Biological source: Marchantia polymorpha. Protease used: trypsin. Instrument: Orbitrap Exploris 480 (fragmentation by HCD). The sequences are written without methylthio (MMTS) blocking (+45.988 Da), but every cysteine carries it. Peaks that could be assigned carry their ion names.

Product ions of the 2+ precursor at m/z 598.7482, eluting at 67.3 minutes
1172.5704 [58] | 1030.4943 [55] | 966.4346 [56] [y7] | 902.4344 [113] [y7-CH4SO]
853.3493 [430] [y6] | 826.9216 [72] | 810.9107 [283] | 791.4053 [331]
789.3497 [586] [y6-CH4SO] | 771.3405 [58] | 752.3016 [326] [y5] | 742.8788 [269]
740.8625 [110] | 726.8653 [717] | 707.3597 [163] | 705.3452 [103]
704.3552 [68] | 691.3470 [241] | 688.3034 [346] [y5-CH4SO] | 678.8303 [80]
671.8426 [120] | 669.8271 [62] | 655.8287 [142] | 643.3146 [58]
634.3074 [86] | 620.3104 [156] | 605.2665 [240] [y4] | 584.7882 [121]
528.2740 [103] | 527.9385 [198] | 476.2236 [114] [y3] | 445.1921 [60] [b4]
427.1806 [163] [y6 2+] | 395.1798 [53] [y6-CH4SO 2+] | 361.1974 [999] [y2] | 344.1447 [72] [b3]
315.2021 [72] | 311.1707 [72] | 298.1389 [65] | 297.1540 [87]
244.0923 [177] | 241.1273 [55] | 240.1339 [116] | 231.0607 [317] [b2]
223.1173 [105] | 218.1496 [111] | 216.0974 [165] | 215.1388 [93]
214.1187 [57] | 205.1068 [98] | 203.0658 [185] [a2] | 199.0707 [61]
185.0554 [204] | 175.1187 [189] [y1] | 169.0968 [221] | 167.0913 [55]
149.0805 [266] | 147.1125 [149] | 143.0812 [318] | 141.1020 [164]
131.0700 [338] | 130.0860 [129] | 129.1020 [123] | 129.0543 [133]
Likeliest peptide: DDLTM(+15.99)EDWR (almost certain)
Mods: oxidation on M5 | Error: +0.2 ppm | Matched intensity: 37% | Backbone bonds with an ion: 7 of 8